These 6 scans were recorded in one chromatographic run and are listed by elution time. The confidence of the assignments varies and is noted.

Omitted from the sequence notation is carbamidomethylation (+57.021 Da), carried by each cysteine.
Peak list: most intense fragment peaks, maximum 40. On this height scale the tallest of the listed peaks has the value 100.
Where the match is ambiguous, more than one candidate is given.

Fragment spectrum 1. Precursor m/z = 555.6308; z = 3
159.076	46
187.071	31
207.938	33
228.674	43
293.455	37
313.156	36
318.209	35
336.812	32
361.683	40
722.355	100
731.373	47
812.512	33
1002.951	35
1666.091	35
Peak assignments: 722.36 is y6+, 731.37 is b6+, 361.68 is y6++, 313.16 is y5++
Plausible peptides:
* KIM[+15.9949]INDVLPPTHDR (60%)

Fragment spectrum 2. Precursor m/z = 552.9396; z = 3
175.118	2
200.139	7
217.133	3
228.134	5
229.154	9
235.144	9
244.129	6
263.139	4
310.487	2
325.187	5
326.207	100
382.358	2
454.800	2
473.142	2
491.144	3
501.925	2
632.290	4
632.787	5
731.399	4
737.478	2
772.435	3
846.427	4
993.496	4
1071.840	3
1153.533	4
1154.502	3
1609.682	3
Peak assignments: 235.14 is a2+, 200.14 is y3-NH3++, 632.79 is y10-NH3++, 846.43 is y7+, 993.50 is y8+, 263.14 is b2+, 1153.53 is y9+, 731.40 is y6+, 632.29 is y10-H2O++, 175.12 is y1+
Plausible peptides:
* VYLQCFDADELKR (99%)
Calculated monoisotopic mass: 1655.7977 Da
Intensity explained: 23%

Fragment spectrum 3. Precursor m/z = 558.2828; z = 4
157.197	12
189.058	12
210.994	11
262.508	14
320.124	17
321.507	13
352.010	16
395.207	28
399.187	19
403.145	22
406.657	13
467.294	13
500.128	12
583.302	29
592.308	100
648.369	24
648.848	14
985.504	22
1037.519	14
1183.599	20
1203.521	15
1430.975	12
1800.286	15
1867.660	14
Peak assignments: 592.31 is y10++, 583.30 is y10-H2O++, 395.21 is y10+++, 648.37 is y5+, 403.15 is int ADDT, 985.50 is y8+, 1183.60 is y10+, 399.19 is int PTAE, 320.12 is b3+, 648.85 is y11++
Plausible peptides:
* GDFVADDTILPTAEHPEFKK (90%)
Calculated monoisotopic mass: 2229.0954 Da
Intensity explained: 61%

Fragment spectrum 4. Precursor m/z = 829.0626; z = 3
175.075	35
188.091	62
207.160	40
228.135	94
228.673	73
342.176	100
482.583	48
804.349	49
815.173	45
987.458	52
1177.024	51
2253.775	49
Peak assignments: 342.18 is b3+, 228.14 is b2+, 987.46 is y16++
Plausible peptides:
* INNLGFNVQYEHYVFEGEQGK (60%)

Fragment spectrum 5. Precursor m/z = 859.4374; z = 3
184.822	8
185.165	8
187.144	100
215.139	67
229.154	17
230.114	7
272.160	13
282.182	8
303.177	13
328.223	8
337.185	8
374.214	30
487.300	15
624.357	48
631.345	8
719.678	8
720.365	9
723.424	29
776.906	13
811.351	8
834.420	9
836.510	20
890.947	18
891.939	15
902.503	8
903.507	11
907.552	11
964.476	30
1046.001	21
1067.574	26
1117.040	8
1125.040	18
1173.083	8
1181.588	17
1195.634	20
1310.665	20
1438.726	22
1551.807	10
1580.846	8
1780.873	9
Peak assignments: 187.14 is a2+, 215.14 is b2+, 624.36 is y6+, 964.48 is y17++, 374.21 is y4+, 723.42 is y7+, 1067.57 is y10+, 1438.73 is y13+, 1046.00 is y18++, 1195.63 is y11+, 1310.67 is y12+, 836.51 is y8+, 1125.04 is y20++, 890.95 is y16++, 1181.59 is y21++, 487.30 is y5+, 303.18 is y3+, 272.16 is int LGT, 907.55 is y9+, 1551.81 is y14+, 1780.87 is y16+, 328.22 is b3+, 1173.08 is y21-NH3++, 631.35 is b6-H2O+
Plausible peptides:
* TLLGTYFNDLQDQCAIVHLAGAR (99%)
Calculated monoisotopic mass: 2575.2853 Da
Intensity explained: 79%

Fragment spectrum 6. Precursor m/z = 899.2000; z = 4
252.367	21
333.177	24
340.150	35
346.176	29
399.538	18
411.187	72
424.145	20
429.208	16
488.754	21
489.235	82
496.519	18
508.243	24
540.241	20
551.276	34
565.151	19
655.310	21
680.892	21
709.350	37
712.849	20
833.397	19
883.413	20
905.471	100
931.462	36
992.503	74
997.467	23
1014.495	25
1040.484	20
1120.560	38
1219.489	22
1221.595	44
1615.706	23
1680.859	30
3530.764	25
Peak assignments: 905.47 is y9+, 992.50 is y10+, 1120.56 is y11+, 709.35 is y7+, 931.46 is b9+, 551.28 is y5+, 346.18 is y7-H2O++, 1014.50 is b10-H2O+, 333.18 is y3+, 429.21 is int NNSL
Plausible peptides:
* FAGNNSLQVTPVIDGQDGTPFTLTQSPVSAFAADK (60%)

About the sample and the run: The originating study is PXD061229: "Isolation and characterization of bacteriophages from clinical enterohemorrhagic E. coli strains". Phages purified on CsCl gradient, dialyzed, acetone precipitated, urea denatured, reduced/alkylated, C18 SPE cleanup, overnight trypsin digestion; nano-LC on C18 EasySpray column, 90 min gradient, DDA on Orbitrap Fusion Lumos. Recorded for this sample: organism: Escherichia phage; strain: phi345; material: CsCl-purified phage particles; shiga toxin gene: stx2a present. The proteins underwent trypsin digestion. Setup: Orbitrap Fusion Lumos, HCD.